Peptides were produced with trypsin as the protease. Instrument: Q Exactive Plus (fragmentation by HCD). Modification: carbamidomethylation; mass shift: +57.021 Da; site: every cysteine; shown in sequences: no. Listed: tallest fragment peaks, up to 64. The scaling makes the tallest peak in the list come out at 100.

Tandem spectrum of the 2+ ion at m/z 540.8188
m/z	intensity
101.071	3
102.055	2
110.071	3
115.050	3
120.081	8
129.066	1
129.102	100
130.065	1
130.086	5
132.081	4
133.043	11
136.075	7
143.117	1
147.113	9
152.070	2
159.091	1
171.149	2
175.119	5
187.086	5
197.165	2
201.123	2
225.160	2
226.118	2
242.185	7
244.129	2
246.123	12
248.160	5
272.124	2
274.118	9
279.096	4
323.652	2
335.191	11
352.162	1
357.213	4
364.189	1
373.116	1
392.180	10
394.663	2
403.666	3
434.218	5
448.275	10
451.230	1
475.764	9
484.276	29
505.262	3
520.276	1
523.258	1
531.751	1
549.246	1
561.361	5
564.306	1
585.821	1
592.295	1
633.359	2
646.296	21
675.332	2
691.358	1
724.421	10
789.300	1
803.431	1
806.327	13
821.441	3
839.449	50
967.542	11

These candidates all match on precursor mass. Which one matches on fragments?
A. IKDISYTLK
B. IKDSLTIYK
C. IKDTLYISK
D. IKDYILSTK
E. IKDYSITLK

IKDYILSTK, option D.

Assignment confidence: 99%
Explained peaks: 129.10 y1-H2O; 839.45 y7; 484.28 y8++; 335.19 y3; 967.54 y8; 724.42 y6; 392.18 DYI internal; 448.28 y4; 147.11 y1; 475.76 y8-NH3++; 136.08 immonium Y; 242.19 b2; 130.09 y1-NH3; 561.36 y5; 248.16 y2; 357.21 b3; 279.10 DY internal; 821.44 y7-H2O; 505.26 DYIL internal; 633.36 b5; 225.16 b2-NH3; 201.12 LS internal; 244.13 KD internal; 520.28 b4
Further peaks fit a co-eluting peptide: SWCPDCVR, charge 2, m/z 540.22; its peaks: 175.12 y1; 274.12 b2; 434.22 y3; 549.25 y4; 646.30 y5; 806.33 y6